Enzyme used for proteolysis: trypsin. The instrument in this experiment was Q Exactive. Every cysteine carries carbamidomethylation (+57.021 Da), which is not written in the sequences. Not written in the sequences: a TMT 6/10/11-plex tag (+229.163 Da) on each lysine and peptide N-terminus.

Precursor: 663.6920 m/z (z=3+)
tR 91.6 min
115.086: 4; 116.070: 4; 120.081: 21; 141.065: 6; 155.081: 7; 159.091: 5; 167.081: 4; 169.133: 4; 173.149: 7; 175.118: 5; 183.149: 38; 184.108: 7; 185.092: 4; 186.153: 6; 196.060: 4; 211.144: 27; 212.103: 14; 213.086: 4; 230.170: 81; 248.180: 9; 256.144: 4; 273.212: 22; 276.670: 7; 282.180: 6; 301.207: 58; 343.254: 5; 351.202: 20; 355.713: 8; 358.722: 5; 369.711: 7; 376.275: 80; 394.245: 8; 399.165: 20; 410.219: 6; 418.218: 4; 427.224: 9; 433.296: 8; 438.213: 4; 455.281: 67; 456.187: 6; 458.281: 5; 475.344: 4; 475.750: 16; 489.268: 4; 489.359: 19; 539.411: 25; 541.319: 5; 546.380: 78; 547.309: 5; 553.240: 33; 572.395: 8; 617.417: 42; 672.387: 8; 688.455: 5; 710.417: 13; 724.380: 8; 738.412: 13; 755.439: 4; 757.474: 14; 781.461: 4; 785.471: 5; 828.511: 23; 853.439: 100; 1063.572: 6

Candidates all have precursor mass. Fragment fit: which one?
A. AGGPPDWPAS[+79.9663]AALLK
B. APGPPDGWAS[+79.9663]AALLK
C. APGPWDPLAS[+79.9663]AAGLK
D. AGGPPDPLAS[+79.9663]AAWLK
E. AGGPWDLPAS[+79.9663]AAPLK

Option: C; peptide: APGPWDPLAS[+79.9663]AAGLK. The b and y ion matches total 4 for A, 4 for B, 10 for C, 4 for D and 4 for E.

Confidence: 0.99
Assigned peaks: 155.081: int(PG) | 159.091: imm(W) | 183.149: int(PL-CO) | 185.092: int(DP-CO) | 211.144: int(PL) | 213.086: int(DP) | 230.170: tag ion | 273.212: a1 | 282.180: int(PLA) | 301.207: b1 | 376.275: y1 | 399.165: int(PWD) | 438.213: int(PGPW) | 455.281: b3 | 456.187: int(GPWD) | 489.359: y2 | 546.380: y3 | 553.240: int(PGPWD) | 617.417: y4 | 688.455: y5 | 710.417: a5 | 738.412: b5 | 757.474: y6-H3PO4 | 828.511: y7-H3PO4 | 853.439: b6 | 1063.572: b8